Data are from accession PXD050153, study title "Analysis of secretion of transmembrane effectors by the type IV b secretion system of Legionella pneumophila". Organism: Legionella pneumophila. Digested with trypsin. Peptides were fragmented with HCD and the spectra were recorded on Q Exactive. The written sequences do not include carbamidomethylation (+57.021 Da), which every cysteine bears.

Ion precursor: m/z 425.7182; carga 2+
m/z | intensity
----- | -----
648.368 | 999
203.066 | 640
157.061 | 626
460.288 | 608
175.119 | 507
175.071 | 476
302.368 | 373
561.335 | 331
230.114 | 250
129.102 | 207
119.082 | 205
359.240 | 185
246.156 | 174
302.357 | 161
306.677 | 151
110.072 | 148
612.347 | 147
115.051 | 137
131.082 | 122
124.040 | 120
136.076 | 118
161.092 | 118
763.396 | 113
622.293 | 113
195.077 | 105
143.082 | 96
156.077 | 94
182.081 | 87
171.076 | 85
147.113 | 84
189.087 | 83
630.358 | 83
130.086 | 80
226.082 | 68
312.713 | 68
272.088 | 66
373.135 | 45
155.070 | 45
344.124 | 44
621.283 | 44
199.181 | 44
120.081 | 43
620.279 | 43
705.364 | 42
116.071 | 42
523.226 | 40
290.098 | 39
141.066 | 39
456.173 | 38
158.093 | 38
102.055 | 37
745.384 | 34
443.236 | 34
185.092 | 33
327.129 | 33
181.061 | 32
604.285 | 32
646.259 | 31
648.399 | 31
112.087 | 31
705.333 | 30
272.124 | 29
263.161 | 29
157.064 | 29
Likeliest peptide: SDSTTIAR
Confidence: 99%
Chemical formula: C33H59N11O15
Precursor error: +3.1 ppm
Explained intensity: 51%
Bonds covered: 7 of 7
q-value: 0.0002
From protein: ATP synthase subunit delta (atpH, Q5ZR98)
Taxon: Legionella pneumophila
Order not shown by the fragments: none
Identified fragments:
mz,ion
648.368,y6+
203.066,b2+
460.288,y4+
175.119,y1+
175.071,a2+
561.335,y5+
359.240,y3+
246.156,y2+
161.092,int. ST-CO
763.396,y7+
171.076,int. ST-H2O
189.087,int. ST
630.358,y6-H2O+
272.088,b3-H2O+
373.135,b4-H2O+
290.098,b3+
158.093,y1-NH3+
745.384,y7-H2O+
112.087,immonium R-NH3